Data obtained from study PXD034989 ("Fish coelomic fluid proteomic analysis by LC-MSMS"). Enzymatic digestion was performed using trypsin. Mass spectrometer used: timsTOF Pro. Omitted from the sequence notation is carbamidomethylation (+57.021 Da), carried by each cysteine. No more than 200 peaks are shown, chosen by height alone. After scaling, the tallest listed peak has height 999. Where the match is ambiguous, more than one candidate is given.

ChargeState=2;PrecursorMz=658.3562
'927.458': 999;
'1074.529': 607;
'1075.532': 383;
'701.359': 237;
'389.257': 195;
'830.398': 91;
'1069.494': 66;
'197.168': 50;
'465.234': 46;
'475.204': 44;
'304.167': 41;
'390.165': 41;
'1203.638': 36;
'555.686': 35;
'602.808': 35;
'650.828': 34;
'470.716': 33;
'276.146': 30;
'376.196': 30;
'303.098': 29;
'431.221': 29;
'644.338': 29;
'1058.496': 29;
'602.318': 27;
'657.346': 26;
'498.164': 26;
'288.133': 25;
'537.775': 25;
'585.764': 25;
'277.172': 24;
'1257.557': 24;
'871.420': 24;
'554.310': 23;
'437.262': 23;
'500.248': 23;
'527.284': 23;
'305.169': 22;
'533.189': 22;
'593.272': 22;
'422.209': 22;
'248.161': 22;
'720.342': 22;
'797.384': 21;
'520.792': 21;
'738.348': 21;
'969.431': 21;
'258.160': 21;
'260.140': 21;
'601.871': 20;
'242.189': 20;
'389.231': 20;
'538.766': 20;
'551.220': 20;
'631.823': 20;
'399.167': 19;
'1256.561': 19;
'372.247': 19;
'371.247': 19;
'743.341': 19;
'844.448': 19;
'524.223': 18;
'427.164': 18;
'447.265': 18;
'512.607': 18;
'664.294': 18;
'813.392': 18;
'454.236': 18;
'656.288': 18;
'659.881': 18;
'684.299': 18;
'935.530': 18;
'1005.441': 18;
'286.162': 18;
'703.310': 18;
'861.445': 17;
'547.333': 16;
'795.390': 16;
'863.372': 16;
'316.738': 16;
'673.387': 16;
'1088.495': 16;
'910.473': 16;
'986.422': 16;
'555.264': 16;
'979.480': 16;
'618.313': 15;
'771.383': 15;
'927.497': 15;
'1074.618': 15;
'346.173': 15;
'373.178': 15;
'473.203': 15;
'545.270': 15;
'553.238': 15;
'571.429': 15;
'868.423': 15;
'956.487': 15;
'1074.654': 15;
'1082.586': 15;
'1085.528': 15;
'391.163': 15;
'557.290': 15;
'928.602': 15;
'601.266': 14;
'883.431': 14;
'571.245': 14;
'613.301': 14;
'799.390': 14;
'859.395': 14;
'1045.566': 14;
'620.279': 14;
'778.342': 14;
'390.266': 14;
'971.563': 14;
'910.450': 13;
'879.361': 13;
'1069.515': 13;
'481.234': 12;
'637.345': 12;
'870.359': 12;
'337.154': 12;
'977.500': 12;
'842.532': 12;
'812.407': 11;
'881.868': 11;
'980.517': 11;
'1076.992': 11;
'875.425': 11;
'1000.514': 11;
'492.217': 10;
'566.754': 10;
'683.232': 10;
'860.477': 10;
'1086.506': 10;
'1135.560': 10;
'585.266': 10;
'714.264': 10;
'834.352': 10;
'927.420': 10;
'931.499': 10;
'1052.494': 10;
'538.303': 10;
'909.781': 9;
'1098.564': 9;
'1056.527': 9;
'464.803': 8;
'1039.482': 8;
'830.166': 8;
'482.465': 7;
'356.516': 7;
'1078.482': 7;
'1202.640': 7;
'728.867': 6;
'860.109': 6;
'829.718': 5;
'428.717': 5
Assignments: 242.19 is b2+, 371.25 is b3-H2O+, 389.26 is b3+, 390.17 is internal PEY, 431.22 is b7-H2O++, 537.78 is y8++, 538.30 is y4+, 701.36 is y5+, 812.41 is y6-H2O+, 813.39 is y6-NH3+, 830.40 is y6+, 861.45 is b7-H2O+, 910.45 is y7-NH3+, 927.46 is y7+, 1056.53 is y8-H2O+, 1074.53 is y8+, 1075.53 is y8+ M+1, 1202.64 is y9+
Match: IKFPEYTVYR (fairly high)
Mods: none
Formula: C64H94N14O16
Calculated monoisotopic mass: 1314.6972 Da
Error: +0.5 ppm
Share of listed intensity explained: 52%
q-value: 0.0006
Protein: Vitellogenin 3, phosvitinless (vtg3, A0A8D0AVM3)
Residues: 1242-1251
Measured neutral mass: 1314.698 Da